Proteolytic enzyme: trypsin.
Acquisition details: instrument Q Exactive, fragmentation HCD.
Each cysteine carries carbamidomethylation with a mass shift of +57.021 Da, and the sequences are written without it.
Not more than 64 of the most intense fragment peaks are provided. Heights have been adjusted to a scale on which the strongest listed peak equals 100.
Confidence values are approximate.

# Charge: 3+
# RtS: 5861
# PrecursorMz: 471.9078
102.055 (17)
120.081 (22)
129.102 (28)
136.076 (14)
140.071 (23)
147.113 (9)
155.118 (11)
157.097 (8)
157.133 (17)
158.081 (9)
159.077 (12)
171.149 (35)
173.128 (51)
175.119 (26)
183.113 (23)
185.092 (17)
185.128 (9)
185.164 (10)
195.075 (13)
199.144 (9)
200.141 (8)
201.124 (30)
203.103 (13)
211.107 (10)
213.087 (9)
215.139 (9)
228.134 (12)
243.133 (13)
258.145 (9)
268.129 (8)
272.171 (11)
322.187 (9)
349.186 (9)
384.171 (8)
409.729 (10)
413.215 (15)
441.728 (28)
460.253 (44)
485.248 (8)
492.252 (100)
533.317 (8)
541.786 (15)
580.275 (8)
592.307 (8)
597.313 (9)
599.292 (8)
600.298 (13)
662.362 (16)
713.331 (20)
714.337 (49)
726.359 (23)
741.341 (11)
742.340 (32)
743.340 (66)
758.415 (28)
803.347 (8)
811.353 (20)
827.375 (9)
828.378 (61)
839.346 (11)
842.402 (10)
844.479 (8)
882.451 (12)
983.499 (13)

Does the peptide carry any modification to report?
Yes - oxidation on M9.

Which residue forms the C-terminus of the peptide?
K, that is, lysine.

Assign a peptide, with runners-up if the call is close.
ETTVTGVEM[Oxidation]FRK - almost certain

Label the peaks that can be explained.
| m/z | ion |
|---|---|
| 102.055 | a1+ |
| 120.081 | Imm-F |
| 129.102 | y1-H2O+ |
| 147.113 | y1+ |
| 203.103 | a2+ |
| 213.087 | b2-H2O+ |
| 258.145 | int(VTG) |
| 409.729 | y7-CH4SO++ |
| 413.215 | y6++ |
| 441.728 | y7++ |
| 460.253 | y8-CH4SO++ |
| 492.252 | y8++ |
| 533.317 | y4-CH4SO+ |
| 541.786 | y9++ |
| 592.307 | y10++ |
| 597.313 | y4+ |
| 662.362 | y5-CH4SO+ |
| 726.359 | y5+ |
| 882.451 | y7+ |
| 983.499 | y8+ |

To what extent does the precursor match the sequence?
Using the theoretical m/z of 471.9063, one obtains an error of +3.3 ppm.

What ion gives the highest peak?
The signal at m/z 492.252 corresponds to y8++, namely the last 8 residues (TGVEMFRK), charge 2+.

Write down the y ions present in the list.
y1, y4, y5, y6, y7, y8, y9 and y10.